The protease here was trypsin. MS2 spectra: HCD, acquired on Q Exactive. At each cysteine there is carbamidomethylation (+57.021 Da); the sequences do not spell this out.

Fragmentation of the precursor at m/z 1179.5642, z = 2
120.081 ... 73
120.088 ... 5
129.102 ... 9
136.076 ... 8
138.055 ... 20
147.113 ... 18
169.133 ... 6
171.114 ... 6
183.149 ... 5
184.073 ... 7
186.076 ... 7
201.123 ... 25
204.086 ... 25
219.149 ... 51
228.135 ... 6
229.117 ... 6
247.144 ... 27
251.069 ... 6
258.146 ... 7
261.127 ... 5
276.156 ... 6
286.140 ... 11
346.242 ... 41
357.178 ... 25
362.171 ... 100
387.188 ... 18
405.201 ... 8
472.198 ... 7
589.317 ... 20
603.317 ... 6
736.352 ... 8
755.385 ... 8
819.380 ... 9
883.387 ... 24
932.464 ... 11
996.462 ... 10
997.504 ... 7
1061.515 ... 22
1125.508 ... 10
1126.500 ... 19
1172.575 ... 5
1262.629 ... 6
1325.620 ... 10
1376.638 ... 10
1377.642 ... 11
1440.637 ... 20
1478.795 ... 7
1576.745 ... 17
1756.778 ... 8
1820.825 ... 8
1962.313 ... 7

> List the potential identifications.
FVDLGADSLDTVEIM(ox)M(ox)ALEEK 90%

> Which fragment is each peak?
imm F at 120.081; y1-H2O at 129.102; y1 at 147.113; internal-LG at 171.114; internal-SL at 201.123; a2 at 219.149; internal-DL at 229.117; b2 at 247.144; y2-H2O at 258.146; internal-IM(ox) at 261.127; y2 at 276.156; internal-DLG at 286.140; internal-DLGA at 357.178; b3 at 362.171; y3-H2O at 387.188; y3 at 405.201; y5 at 589.317; b6 at 603.317; y6 at 736.352; y7 at 883.387; y8 at 996.462; y9-CH4SO at 1061.515; y9 at 1125.508; y11 at 1325.620; y12 at 1440.637

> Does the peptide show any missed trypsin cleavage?
No missed cleavages.

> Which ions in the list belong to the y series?
y1, y2, y3, y5, y6, y7, y8, y9, y11 and y12.

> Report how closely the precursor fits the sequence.
Calc. m/z 1179.5582, error +5.1 ppm.